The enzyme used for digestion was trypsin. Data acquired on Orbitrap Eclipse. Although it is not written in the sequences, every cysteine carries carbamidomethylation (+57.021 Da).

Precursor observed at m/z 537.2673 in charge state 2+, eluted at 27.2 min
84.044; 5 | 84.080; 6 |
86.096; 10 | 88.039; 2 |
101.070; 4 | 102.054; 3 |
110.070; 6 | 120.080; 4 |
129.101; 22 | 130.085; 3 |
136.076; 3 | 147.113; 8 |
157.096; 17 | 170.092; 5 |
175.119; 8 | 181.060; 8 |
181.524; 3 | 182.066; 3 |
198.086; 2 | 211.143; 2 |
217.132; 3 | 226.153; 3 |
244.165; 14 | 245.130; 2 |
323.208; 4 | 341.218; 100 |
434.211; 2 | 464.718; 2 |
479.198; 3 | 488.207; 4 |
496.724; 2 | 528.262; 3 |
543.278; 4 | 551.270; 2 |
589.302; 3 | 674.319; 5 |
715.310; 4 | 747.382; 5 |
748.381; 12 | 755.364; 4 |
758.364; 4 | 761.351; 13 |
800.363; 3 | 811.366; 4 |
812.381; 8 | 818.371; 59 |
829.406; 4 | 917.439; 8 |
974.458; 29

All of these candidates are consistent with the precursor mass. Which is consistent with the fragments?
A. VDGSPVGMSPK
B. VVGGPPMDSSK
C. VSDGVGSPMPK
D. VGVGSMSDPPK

D, that is, VGVGSMSDPPK. Matched b and y fragment ions: 3 for A, 4 for B, 3 for C and 10 for D.

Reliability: very high, 99%
Fragment annotation:
  84.08 imm(K-NH3)
  88.04 imm(D)
  129.10 a2
  130.09 y1-NH3
  147.11 y1
  157.10 b2
  226.15 y2-H2O
  244.17 y2
  323.21 y3-H2O
  341.22 y3
  528.26 prec-H2O++
  543.28 y5
  674.32 y6
  715.31 b8-H2O
  761.35 y7
  800.36 y8-H2O
  818.37 y8
  917.44 y9
  974.46 y10